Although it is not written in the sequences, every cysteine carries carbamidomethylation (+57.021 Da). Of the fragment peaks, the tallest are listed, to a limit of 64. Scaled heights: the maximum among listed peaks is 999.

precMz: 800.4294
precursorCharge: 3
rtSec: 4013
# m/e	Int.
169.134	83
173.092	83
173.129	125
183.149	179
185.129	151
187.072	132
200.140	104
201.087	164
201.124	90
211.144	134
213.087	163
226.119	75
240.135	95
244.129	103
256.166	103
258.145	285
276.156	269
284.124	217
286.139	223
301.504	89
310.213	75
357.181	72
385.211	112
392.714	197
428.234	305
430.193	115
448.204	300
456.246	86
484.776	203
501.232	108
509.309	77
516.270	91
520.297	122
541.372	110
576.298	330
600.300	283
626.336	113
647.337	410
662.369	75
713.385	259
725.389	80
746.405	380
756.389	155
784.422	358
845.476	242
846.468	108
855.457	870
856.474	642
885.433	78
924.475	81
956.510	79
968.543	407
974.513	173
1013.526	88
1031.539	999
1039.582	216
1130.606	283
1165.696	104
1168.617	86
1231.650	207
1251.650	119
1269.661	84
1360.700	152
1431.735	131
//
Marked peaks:
| m/z | ion |
|---|---|
| 276.156 | y2+ |
| 448.204 | y4+ |
| 576.298 | y5+ |
| 647.337 | y6+ |
| 746.405 | y7+ |
| 845.476 | y8+ |
| 974.513 | y9+ |
| 1031.539 | y10+ |
| 516.270 | y10++ |
| 1130.606 | y11+ |
| 1231.650 | y12+ |
| 1360.700 | y13+ |
| 1431.735 | y14+ |
| 244.129 | b2+ |
| 430.193 | b4+ |
| 501.232 | b5+ |
| 600.300 | b6+ |
| 713.385 | b7+ |
| 784.422 | b8+ |
| 392.714 | b8++ |
| 855.457 | b9+ |
| 428.234 | b9++ |
| 968.543 | b10+ |
| 484.776 | b10++ |
| 1039.582 | b11+ |
| 520.297 | b11++ |
| 1168.617 | b12+ |
| 1269.661 | b13+ |
| 258.145 | y2-H2O+ |
| 956.510 | y9-H2O+ |
| 1013.526 | y10-H2O+ |
| 226.119 | b2-H2O+ |
| 1251.650 | b13-H2O+ |
| 626.336 | b13-H2O++ |
| 173.092 | int AE-CO |
| 173.129 | int TV-CO |
| 185.129 | int LA |
| 187.072 | int DA |
| 200.140 | int AK |
| 201.087 | int AE |
| 201.124 | int TV |
| 256.166 | int LAA |
| 286.139 | int DAV |
| 385.211 | int ALAE |
Candidate sequences:
1. KDADAVLAALAETVGEVVAKGDEK [99%]
PTMs: none | Elemental formula: C103H175N27O38 | Monoisotopic mass: 2398.2591 Da | Precursor mass error: +3.0 ppm | Matched intensity: 78% | Bond coverage: 19 of 23 | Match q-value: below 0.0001 | Protein: HU family DNA-binding protein (OGH68_13450, A0ABY6I5X0) | Precursor neutral mass: 2398.266 Da | Stretches of unproven order: K1-D2, A3-D4, G21-D22, E23-K24

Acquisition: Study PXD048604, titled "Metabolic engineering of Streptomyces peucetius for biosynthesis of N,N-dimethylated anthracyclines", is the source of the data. Species sampled: Streptomyces peucetius subsp. caesius. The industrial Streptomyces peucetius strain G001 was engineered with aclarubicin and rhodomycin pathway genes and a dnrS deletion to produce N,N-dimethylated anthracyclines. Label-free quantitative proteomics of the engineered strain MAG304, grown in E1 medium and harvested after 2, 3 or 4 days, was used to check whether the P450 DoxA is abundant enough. Protease for the digest: trypsin. Note that the data were acquired on Q Exactive HF with HCD fragmentation.